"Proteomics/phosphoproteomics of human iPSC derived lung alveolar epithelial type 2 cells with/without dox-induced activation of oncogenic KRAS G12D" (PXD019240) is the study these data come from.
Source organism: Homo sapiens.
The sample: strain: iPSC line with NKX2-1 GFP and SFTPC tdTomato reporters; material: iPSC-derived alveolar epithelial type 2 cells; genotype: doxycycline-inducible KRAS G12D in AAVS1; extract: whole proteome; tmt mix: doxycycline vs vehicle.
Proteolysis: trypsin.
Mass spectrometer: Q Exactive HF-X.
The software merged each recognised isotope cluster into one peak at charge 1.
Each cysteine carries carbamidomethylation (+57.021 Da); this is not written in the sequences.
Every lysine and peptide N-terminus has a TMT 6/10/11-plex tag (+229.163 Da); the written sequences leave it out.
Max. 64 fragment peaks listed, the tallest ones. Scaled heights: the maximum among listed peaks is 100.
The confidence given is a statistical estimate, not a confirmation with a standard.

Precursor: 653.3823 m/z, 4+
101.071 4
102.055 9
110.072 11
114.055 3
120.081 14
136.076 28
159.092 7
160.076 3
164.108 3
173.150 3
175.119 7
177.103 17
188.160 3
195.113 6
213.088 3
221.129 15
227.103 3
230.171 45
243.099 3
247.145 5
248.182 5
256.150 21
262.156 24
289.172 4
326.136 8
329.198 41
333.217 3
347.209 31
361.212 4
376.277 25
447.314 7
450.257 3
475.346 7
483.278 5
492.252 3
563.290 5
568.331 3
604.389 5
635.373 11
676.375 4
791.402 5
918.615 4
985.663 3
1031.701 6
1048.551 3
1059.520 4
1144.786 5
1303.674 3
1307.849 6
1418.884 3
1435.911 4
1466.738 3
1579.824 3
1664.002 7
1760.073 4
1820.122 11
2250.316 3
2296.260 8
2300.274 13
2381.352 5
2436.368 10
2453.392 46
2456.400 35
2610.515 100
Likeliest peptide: MMALDREVQYLLNKAK
Probability correct: 99%
Mods: only the fixed ones
Molecular formula: C108[13C]12H203N26[15N]3O30S2
Precursor error: -0.2 ppm
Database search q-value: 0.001
Protein match: Hypoxia up-regulated protein 1 (HYOU1, Q9Y4L1)
Location: 895-910
Interpreted peaks: 2610.52 (p), 230.17 (whole tag), 136.08 (Imm-Y), 376.28 (y1), 1820.12 (y11), 102.06 (Imm-E), 447.31 (y2), 1307.85 (y7), 1031.70 (y5), 791.40 (b5), 563.29 (b3), 1144.79 (y6), 918.62 (y4), 1435.91 (y8), 676.38 (b4), 101.07 (Imm-Q), 1059.52 (b7-NH3), 361.21 (b1), 1418.88 (y8-NH3), 1579.82 (b11), 1303.67 (b9), 1466.74 (b10), 492.25 (b2), 2250.32 (y15), 333.22 (a1)